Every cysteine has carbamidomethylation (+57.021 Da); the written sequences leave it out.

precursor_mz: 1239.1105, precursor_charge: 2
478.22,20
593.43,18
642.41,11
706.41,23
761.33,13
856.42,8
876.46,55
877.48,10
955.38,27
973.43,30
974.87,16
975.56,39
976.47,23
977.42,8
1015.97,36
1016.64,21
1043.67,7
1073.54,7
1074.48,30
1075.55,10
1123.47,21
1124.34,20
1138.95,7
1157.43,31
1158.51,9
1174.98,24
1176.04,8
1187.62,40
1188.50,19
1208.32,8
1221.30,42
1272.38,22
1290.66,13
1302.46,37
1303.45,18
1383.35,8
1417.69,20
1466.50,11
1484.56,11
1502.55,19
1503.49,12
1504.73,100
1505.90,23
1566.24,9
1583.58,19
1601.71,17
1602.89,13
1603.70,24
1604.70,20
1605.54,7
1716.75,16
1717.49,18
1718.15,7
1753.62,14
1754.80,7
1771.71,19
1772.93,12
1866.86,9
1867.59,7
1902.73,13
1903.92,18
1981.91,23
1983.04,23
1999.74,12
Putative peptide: EAMDKGELVSDDLVVGIIDEAMK - 99%
PTMs: none
Molecular formula: C105H177N25O39S2
Theoretical neutral mass: 2476.2077 Da
Error: -0.5 ppm
Share of listed intensity explained: 63%
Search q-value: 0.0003
Neutral mass: 2476.206 Da
Annotated peaks: 478.22 = y4, 706.41 = y6, 876.46 = y8, 975.56 = y9, 1074.48 = y10, 1187.62 = y11, 1417.69 = y13, 1504.73 = y14, 1603.70 = y15, 1716.75 = y16, 1015.97 = y19++, 1073.54 = y20++, 1138.95 = y21++, 761.33 = b7, 973.43 = b9, 1290.66 = b12, 1502.55 = b14, 1601.71 = b15, 1771.71 = b17, 856.42 = b8-H2O, 955.38 = b9-H2O, 1157.43 = b11-H2O, 1866.86 = b18-H2O, 1981.91 = b19-H2O, 877.48 = y8 13C, 976.47 = y9 13C, 1075.55 = y10 13C, 1188.50 = y11 13C, 1503.49 = b14 13C, 1505.90 = y14 13C, 1602.89 = b15 13C, 1604.70 = y15 13C, 1983.04 = b19-H2O 13C

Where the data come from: The origin of the sample is Oryza sativa. Tryptic digests of cultured rice cell proteins, optionally fractionated by SCX or IEF; nanoLC-MS/MS on an LTQ Orbitrap hybrid ion trap-orbitrap. Sample conditions: material: undifferentiated cultured cells; extract: tryptic digest. Digestion was done with trypsin. The data come from LTQ Orbitrap. The fragment scans are low resolution (about ±0.5 m/z).